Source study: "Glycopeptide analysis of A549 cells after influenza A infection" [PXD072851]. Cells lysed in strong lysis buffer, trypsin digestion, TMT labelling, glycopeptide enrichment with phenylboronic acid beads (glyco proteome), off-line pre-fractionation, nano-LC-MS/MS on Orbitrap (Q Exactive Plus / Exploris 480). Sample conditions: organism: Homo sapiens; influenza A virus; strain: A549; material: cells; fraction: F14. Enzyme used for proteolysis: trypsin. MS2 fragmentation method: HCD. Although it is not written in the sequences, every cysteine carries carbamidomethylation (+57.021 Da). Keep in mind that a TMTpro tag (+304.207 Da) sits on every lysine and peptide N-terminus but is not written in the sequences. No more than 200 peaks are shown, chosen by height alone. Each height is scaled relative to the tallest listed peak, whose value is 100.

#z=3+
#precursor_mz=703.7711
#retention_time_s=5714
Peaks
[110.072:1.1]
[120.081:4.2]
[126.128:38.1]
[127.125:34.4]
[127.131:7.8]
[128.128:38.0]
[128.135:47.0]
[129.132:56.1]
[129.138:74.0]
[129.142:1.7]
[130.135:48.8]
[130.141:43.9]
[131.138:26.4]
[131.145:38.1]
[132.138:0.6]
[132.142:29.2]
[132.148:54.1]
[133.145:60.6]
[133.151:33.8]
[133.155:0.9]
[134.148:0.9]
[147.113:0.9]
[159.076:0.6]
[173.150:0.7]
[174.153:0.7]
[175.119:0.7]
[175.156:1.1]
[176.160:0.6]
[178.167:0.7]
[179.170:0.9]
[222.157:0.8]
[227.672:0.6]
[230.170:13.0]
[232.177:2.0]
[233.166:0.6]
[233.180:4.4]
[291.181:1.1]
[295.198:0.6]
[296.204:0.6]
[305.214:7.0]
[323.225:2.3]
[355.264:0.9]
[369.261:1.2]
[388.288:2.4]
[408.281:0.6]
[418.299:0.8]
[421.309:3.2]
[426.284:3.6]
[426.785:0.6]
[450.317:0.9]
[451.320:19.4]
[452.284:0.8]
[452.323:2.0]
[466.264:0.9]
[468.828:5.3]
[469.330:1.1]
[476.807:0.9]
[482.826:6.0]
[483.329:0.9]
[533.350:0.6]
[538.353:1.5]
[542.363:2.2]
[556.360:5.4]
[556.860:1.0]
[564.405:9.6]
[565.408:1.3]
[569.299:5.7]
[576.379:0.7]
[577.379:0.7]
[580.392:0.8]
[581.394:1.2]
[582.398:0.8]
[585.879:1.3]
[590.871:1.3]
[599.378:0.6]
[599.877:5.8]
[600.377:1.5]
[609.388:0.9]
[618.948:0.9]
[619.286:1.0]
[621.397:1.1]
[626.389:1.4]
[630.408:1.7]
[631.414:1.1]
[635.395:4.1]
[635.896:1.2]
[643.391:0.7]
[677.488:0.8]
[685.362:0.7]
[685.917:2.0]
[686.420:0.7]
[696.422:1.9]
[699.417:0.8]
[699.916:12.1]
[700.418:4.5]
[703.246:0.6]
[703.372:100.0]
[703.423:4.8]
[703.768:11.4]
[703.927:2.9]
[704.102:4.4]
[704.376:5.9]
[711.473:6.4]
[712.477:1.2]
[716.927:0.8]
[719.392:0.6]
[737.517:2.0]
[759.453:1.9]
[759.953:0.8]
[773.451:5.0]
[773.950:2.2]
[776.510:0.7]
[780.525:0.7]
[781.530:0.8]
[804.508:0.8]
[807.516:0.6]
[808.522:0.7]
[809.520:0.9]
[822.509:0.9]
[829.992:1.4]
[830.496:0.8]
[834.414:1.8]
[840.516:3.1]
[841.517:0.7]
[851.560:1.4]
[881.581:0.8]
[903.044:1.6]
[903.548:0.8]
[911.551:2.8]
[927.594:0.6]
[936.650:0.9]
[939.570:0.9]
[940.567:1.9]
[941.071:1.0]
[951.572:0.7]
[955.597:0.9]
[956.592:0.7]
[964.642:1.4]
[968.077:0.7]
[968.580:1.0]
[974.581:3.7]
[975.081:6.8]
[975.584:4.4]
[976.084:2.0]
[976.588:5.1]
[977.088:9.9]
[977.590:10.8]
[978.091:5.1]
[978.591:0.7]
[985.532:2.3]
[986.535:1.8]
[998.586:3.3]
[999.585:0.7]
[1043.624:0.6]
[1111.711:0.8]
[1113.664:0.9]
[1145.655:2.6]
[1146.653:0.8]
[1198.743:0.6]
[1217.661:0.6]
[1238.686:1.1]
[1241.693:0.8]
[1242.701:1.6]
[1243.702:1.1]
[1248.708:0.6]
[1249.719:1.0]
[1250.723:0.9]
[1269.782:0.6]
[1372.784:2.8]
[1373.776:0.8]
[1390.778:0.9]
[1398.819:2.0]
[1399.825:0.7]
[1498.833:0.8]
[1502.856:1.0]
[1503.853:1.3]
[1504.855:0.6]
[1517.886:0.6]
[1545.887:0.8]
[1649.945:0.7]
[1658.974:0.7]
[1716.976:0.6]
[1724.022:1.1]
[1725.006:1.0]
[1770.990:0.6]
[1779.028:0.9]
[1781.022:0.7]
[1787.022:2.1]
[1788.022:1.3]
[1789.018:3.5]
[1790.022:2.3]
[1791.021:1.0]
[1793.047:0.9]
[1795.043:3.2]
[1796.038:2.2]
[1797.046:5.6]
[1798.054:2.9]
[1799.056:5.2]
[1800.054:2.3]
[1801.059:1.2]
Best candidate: KGGIFSAEFLK - 99%
Mods: only the fixed ones; Chemical formula: C81[13C]21H164N16[15N]6O24; Intensity explained: 71%; Measured neutral mass: 2108.291 Da
Interpreted peaks:
ion	m/z
Imm-F	120.081
reporter	126.128
reporter	127.125
reporter	127.131
reporter	128.128
reporter	128.135
reporter	129.132
reporter	129.138
reporter	129.142
reporter	130.135
reporter	130.141
reporter	131.138
reporter	131.145
reporter	132.138
reporter	132.142
reporter	132.148
reporter	133.145
reporter	133.151
reporter	133.155
reporter	134.148
int SA	159.076
intact tag	305.214
b1^2	369.261
b3^2	426.284
b3^2 13C	426.785
y1	451.320
y1 13C	452.323
b4^2	482.826
b4^2 13C	483.329
b5^2	556.360
b5^2 13C	556.860
y2	564.405
y2 13C	565.408
b6-H2O^2	590.871
b6^2	599.877
b6^2 13C	600.377
b7-H2O^2	626.389
b7^2	635.395
b7^2 13C	635.896
b8^2	699.916
b8^2 13C	700.418
p^3	703.768
p^3 13C	704.102
y3	711.473
y3 13C	712.477
b1	737.517
b9^2	773.451
b9^2 13C	773.950
y4-H2O	822.509
b10^2	829.992
b10^2 13C	830.496
y4	840.516
y4 13C	841.517
b3	851.560
y5	911.551
a4	936.650
b4	964.642
y6	998.586
y6 13C	999.585
b5	1111.711
y7	1145.655
y7 13C	1146.653
b6	1198.743
b7	1269.782
y10	1372.784
y10 13C	1373.776
b8	1398.819
b8 13C	1399.825
b9	1545.887
b10	1658.974